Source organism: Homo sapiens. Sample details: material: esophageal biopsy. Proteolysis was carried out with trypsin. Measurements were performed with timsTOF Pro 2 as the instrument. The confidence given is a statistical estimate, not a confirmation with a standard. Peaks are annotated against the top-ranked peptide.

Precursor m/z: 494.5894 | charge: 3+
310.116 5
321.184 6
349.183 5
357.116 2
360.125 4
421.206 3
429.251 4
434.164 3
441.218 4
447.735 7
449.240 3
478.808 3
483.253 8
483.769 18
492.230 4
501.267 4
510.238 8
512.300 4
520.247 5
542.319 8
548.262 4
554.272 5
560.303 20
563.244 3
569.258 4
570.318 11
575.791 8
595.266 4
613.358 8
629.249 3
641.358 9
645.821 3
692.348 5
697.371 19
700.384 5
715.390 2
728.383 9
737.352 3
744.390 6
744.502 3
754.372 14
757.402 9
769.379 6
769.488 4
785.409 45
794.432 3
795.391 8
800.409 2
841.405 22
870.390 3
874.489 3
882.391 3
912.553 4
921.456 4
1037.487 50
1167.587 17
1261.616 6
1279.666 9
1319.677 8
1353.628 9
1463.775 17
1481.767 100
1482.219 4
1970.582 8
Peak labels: 560.303 = y5+; 697.371 = y6+ +H; 349.183 = y6++; 754.372 = y7+ +G; 841.405 = y8+ +S; 421.206 = y8++; 570.318 = b4+; 641.358 = b5+ +A; 321.184 = b5++; 728.383 = b6+ +S; 785.409 = b7+ +G; 1037.487 = b9+ +HD; 575.791 = b10++ +L; 737.352 = y7-NH3+; 510.238 = b9-H2O++; 1261.616 = b11-NH3+; 542.319 = a4+; 613.358 = a5+; 700.384 = a6+; 1481.767 = parent+; 310.116 = int. GHD
Match: LRNWASGHDLQGK (99%)
Modifications: none
Theoretical neutral mass: 1480.7535 Da
Precursor mass error: -4.8 ppm
Explained intensity: 61%
Protein: NADH dehydrogenase [ubiquinone] 1 alpha subcomplex subunit 7 (NDUFA7, O95182)
Location: 11-23
Protein's organism: Homo sapiens
Precursor neutral mass: 1480.746 Da
Residues whose order the peaks leave open: L1-W4, Q11-K13